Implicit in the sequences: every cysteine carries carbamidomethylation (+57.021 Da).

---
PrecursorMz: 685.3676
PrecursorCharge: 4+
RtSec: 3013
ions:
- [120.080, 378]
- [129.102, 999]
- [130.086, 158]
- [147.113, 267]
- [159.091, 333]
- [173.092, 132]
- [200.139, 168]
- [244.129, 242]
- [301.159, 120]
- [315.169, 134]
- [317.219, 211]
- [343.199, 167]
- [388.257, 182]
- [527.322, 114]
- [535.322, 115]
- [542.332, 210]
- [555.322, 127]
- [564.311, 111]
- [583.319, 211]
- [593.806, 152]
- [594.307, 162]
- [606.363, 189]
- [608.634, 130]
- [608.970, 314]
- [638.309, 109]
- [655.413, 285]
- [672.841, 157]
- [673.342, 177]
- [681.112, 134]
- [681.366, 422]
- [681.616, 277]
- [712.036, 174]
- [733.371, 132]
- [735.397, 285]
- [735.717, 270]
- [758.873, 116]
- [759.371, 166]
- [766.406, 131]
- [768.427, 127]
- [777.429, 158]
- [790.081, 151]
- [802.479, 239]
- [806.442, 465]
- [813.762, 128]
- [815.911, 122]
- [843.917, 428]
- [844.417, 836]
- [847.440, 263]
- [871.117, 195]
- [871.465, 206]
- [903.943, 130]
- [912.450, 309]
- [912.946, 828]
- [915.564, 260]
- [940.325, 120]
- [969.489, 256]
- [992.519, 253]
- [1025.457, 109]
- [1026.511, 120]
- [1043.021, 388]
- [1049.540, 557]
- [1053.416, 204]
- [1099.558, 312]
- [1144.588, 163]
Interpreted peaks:
* 120.08 = immonium F
* 129.10 = y1-H2O+
* 130.09 = y1-NH3+
* 147.11 = y1+
* 159.09 = immonium W
* 173.09 = AT internal
* 200.14 = b2+
* 244.13 = ATA internal
* 315.17 = ATAA internal
* 317.22 = y3+
* 343.20 = TAAV internal
* 388.26 = y4+
* 535.32 = y5+
* 542.33 = b6+
* 555.32 = b11++
* 593.81 = y11++
* 594.31 = y11++ isotope
* 606.36 = y6+
* 608.63 = y18+++
* 655.41 = b7+
* 672.84 = y13++
* 673.34 = y13++ isotope
* 681.11 = precursor-NH3++++
* 681.37 = precursor-NH3++++ isotope
* 681.62 = precursor-NH3++++ 2nd isotope
* 735.40 = y7+
* 758.87 = y15++
* 759.37 = y15++ isotope
* 768.43 = b16-NH3++
* 802.48 = b8+
* 806.44 = y8+
* 843.92 = y17++
* 844.42 = y17++ isotope
* 903.94 = y18-NH3++
* 912.45 = y18++
* 915.56 = b9+
* 992.52 = y9+
* 1049.54 = y10+
Best candidate: KATAAVIFLHGLGDTGHGWAEAFAGIK (confidence 99%)
Modifications: none
Molecular formula: C127H192N34O34
Error: +2.7 ppm
Bonds covered: 19 of 26
From protein: Acyl-protein thioesterase 1 (Lypla1, P97823)
Measured neutral mass: 2737.441 Da
Order not fixed by the main ion series: K1-A2, T3-V6, G13-D14, T15-G16, G25-I26

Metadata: Material from Mus musculus was analysed. Sample conditions: material: liver; extract: carbamyl-lysine peptide immunoenrichment. Peptides were generated by digestion with trypsin. Fragmentation: HCD; instrument: Orbitrap Fusion Lumos.